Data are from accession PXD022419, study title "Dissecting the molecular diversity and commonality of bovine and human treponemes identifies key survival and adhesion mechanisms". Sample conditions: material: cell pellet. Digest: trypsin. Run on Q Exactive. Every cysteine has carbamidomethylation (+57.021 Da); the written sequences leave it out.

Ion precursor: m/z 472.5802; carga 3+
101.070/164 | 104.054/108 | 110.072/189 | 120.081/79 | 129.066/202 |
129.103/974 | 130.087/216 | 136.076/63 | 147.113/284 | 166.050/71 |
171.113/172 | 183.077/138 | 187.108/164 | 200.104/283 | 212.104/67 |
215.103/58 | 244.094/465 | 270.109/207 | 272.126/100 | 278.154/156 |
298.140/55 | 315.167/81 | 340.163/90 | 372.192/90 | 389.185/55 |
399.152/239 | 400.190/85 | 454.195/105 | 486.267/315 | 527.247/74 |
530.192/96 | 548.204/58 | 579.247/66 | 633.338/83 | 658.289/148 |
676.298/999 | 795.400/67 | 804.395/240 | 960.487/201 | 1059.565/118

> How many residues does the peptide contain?
14 residues long.

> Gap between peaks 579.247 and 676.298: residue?
The distance between the peaks is 97.051, which fits the residue mass of proline (P), 97.053.

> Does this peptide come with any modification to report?
No modification to report.

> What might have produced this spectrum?
IGADVGVKPGDEMK, probability 0.99

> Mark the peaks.
147.113	y1
278.154	y2
579.247	y5
676.298	y6
804.395	y7
960.487	y9
171.113	b2
129.103	y1-H2O
130.087	y1-NH3
389.185	y3-H2O
658.289	y6-H2O
244.094	GAD internal
270.109	PGD internal
272.126	DVG internal
399.152	PGDE internal
530.192	PGDEM internal
104.054	immonium M

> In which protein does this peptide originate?
TraB family protein (HMPREF9195_00765, A0AA87TFG4, Treponema medium), residues 91 to 104.

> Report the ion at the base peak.
Peak m/z 676.298 -> y6: the last 6 residues (PGDEMK), charge 1+.

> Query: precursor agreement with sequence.
Calculation gives m/z 472.5781, hence an error of +4.3 ppm.

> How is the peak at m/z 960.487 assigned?
Peak at m/z 960.487, assigned y9: the last 9 residues (GVKPGDEMK), charge 1+.